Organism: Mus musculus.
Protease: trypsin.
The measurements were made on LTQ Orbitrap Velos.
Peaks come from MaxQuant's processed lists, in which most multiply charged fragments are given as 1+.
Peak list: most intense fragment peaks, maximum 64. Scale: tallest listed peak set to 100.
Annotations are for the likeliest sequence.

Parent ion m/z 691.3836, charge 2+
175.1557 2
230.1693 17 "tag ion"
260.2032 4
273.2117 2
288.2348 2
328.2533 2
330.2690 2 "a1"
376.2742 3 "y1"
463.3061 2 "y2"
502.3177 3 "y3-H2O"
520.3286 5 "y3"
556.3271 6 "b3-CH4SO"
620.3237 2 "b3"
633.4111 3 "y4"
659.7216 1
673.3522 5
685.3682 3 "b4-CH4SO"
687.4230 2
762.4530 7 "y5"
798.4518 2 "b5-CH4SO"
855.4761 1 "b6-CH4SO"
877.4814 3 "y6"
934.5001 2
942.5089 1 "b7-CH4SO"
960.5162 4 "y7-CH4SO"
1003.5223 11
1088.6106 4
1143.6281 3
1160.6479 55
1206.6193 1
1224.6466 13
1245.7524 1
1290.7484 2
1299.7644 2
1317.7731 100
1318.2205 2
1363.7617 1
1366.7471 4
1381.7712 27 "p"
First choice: K[+229.1629]M[+15.9949]DELGSK[+229.1629] (moderate, 75%); else [+229.1629]-KM[+15.9949]DELGSK[+229.1629] (very low, 15%)
Source protein: Claudin-11 (Cldn11, Q60771)
Protein's organism: Mus musculus
Observed mass: 1380.753 Da